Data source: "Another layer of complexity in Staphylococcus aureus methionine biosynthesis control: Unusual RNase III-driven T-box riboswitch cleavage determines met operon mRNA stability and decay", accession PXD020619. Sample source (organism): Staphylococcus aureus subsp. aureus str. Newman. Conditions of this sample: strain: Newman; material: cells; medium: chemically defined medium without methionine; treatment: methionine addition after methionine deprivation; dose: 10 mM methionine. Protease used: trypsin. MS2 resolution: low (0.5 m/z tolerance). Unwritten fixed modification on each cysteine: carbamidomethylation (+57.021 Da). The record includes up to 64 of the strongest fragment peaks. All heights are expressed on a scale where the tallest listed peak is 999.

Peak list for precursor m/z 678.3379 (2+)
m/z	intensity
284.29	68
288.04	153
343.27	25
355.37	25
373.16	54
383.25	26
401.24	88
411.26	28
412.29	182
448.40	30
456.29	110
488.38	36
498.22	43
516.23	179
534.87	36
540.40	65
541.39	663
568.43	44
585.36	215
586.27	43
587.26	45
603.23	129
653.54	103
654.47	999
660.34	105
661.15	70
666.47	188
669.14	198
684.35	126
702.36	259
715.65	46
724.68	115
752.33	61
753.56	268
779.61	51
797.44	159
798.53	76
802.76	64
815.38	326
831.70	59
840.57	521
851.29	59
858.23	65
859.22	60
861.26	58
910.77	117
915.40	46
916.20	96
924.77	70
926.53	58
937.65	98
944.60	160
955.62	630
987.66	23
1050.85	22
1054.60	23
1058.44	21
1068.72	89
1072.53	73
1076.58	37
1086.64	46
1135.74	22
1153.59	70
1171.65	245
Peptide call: DGDLDSVIEQVR(+10) (confident)
PTMs: a heavy SILAC label on R12 | Calculated mass: 1354.6604 Da | Error: +0.6 ppm | Backbone bonds with an ion: 9 of 11 | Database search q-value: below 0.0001 | Protein match: Putative phosphoesterase NWMN_0885 (NWMN_0885, A6QFM5) | Protein positions: 45-56 | Precursor neutral mass: 1354.661 Da | Order not fixed by the main ion series: D1-D3
Assignments: 284.29 (y2); 288.04 (b3); 373.16 (a4); 383.25 (b4-H2O); 401.24 (b4); 412.29 (y3); 488.38 (a5); 498.22 (b5-H2O); 516.23 (b5); 534.87 (y9++); 541.39 (y4); 585.36 (b6-H2O); 586.27 (b6-H2O isotope); 603.23 (b6); 654.47 (y5); 684.35 (b7-H2O); 702.36 (b7); 753.56 (y6); 797.44 (b8-H2O); 798.53 (b8-H2O isotope); 815.38 (b8); 840.57 (y7); 926.53 (b9-H2O); 937.65 (y8-H2O); 944.60 (b9); 955.62 (y8); 1054.60 (b10-H2O); 1068.72 (y9); 1072.53 (b10); 1153.59 (b11-H2O); 1171.65 (b11)